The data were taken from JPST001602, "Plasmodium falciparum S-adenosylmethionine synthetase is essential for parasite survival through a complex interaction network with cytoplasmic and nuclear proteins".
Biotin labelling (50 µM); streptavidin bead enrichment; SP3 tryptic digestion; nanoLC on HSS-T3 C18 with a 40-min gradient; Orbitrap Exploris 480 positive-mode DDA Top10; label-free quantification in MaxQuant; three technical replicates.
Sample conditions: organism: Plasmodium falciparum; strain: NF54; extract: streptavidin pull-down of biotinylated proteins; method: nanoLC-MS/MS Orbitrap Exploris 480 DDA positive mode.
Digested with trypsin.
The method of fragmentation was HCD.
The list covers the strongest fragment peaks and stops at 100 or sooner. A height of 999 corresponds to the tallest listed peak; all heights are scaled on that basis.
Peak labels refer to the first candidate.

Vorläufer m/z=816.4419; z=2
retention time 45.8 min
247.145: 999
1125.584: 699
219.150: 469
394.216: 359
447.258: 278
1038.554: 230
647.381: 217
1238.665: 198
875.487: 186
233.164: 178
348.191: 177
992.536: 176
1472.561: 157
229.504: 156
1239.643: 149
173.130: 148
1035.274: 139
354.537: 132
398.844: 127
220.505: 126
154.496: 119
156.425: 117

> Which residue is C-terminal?
Residue: lysine (K).

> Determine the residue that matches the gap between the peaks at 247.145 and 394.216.
That is a gap of 147.071, so it matches phenylalanine (F) (residue mass 147.068).

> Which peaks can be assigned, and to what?
348.191 (y3), 447.258 (y4), 647.381 (y6), 875.487 (y8), 1038.554 (y9), 1125.584 (y10), 1238.665 (y11), 247.145 (b2), 394.216 (b3), 219.150 (a2)

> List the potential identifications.
VFFISYIDSIVNSK 99%

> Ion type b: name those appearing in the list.
b2 and b3.

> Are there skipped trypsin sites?
Zero.

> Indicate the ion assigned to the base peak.
m/z 247.145 is labelled b2, which refers to the first 2 residues (VF), charge 1+.

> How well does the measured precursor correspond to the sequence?
theoretical_mz=816.4376; error=+5.3 ppm.